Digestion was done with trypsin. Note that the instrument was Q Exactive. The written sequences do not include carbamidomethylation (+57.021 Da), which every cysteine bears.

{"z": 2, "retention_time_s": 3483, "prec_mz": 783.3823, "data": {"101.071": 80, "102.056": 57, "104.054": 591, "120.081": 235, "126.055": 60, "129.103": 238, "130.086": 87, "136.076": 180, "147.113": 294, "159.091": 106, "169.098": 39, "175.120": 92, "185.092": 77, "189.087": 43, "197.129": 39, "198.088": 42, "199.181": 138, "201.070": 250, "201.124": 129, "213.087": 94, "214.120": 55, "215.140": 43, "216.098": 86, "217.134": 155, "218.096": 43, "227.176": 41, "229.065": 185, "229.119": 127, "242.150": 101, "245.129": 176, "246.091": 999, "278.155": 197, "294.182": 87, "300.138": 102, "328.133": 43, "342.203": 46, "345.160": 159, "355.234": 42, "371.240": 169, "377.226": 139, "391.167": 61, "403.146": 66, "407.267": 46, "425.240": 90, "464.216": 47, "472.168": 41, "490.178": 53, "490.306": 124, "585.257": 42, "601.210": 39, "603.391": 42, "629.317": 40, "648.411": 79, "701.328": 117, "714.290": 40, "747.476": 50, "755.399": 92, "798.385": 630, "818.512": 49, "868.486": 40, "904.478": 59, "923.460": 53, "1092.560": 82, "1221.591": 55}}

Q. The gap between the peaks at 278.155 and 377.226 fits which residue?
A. The distance between the peaks is 99.071, which fits the residue mass of valine (V), 99.068.

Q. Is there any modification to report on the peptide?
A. Modifications to report: none.

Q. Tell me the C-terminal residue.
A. Lysine (K)

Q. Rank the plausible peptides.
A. MNVESTADDILVMK, probability 0.99

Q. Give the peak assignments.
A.
immonium E 102.056
immonium M 104.054
y1-H2O 129.103
y1-NH3 130.086
y1 147.113
a2 218.096
b2-NH3 229.065
b2 246.091
y2 278.155
b3-NH3 328.133
internal DIL 342.203
b3 345.160
y3 377.226
internal TADD 403.146
y4 490.306
y5 603.391
y8 904.478
y10 1092.560
y11 1221.591

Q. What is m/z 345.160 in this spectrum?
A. The peak at m/z 345.160 belongs to b3, i.e. the first 3 residues (MNV), charge 1+.